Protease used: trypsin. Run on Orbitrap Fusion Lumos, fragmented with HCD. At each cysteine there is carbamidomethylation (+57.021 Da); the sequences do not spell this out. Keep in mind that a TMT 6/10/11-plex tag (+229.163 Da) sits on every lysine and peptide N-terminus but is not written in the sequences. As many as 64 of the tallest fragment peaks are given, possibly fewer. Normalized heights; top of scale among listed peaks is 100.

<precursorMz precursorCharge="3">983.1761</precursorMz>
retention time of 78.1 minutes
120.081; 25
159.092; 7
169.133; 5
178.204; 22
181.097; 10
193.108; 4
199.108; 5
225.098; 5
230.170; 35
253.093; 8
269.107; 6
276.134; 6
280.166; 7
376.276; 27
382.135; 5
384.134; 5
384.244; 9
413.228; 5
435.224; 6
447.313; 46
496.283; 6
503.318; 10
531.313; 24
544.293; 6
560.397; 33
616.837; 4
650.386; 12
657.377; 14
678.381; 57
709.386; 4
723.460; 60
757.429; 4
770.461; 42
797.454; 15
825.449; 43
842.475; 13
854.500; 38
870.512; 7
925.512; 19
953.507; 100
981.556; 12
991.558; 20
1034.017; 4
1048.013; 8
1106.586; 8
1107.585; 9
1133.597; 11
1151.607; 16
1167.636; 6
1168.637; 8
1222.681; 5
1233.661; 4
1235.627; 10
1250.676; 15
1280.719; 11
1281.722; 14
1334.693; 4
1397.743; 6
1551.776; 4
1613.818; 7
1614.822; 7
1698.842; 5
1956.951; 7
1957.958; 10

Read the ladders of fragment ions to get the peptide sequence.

The neutral mass calculated from the precursor m/z 983.1761 and charge 3+ is 2946.506 Da.

y-ion series, C-terminus onward, starting at 19.018 (water plus a proton):
y1 376.276: +357.258 = K(+229.16)
y2 447.313: +71.037 = A
y3 560.397: +113.084 = L/I
y4 723.460: +163.063 = Y
y5 854.500: +131.040 = M
y6 991.558: +137.058 = H
y7 1106.586: +115.028 = D
y8 1235.627: +129.041 = E
y9 1334.693: +99.066 = V
From the final y ion to the full peptide (MH+): 1612.82 = a stretch of undetermined residues

For the b series, read from the N-terminus and start from a proton (1.007):
b2 384.244: +383.237 = tentatively G + P, after taking off the terminal +229.16, order unknown
b3 531.313: +147.069 = F
b4 678.381: +147.068 = F
b5 825.449: +147.068 = F
b6 953.507: +128.058 = Q
b8 1151.607: +198.100 = tentatively P + T, order unknown
b9 1250.676: +99.069 = V
b10 1397.743: +147.067 = F
b12 1613.818: +216.075 = tentatively D + T, or E + S, order unknown
b ion 1956.951: +343.133 = a stretch of undetermined residues

The steps fix [383.237]FFFQ[198.100]VF[216.075]VEDHMYLAK, where a mass stands for residues that they leave open. Read L as L or I.

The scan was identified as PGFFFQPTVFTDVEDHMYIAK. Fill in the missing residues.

The gap of 383.237 is [+229.1629]-PG, calculated 383.237.
The gap of 198.100 is PT, calculated 198.100.
The gap of 216.075 is TD, calculated 216.075.
Whole peptide: calculated 2946.503 Da, measured 2946.506.

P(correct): 0.99
Explained peaks: 120.08 Imm-F | 181.10 internal-PT-H2O | 199.11 internal-PT | 225.10 internal-DH-CO | 230.17 whole tag | 253.09 internal-DH | 269.11 internal-HM | 276.13 internal-FQ | 376.28 y1 | 382.14 internal-EDH | 384.13 internal-DHM | 384.24 b2 | 447.31 y2 | 496.28 y6^2 | 503.32 a3 | 531.31 b3 | 560.40 y3 | 650.39 a4 | 678.38 b4 | 723.46 y4 | 797.45 a5 | 825.45 b5 | 854.50 y5 | 925.51 a6 | 953.51 b6 | 991.56 y6 | 1106.59 y7 | 1107.59 y7 iso1 | 1133.60 b8-H2O | 1151.61 b8 | 1222.68 a9 | 1235.63 y8 | 1250.68 b9 | 1334.69 y9 | 1397.74 b10 | 1613.82 b12 | 1614.82 b12 iso1 | 1956.95 b15 | 1957.96 b15 iso1